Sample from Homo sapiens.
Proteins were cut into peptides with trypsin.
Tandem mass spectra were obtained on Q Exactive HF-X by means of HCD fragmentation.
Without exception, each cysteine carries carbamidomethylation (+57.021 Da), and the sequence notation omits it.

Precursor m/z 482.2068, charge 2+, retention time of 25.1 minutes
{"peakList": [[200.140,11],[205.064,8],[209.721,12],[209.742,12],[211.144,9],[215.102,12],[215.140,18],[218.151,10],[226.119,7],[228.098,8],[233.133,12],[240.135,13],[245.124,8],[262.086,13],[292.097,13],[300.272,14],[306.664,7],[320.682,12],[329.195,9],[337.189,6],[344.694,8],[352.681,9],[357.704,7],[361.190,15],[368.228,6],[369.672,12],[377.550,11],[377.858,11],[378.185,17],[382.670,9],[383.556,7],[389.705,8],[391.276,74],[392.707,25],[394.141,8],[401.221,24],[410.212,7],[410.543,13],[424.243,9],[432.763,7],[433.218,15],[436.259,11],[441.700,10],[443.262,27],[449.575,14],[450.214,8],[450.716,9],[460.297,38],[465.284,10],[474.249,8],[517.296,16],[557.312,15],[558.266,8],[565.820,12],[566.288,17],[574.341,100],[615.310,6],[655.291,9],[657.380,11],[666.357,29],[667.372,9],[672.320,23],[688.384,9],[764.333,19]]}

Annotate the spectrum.
- 391.276: y3 +PLR(+6)
- 558.266: y4 +S(ph)
- 672.320: y5 +N
- 292.097: b3 +SGM(ox)
- 460.297: y4-H3PO4
- 574.341: y5-H3PO4
- 655.291: y5-NH3
- 361.190: y6-H3PO4++
- 389.705: y7-H3PO4++
- 228.098: b3-CH4SO
- 433.218: precursor-H3PO4++

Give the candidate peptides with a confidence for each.
SGM(ox)NS(ph)PLR(+6) (confidence 99%)

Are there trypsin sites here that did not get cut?
No.

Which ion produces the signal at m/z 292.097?
The peak at m/z 292.097 comes from b3, that is, the first 3 residues (SGM), charge 1+.

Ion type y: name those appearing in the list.
y3, y4 and y5.

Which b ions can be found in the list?
b3.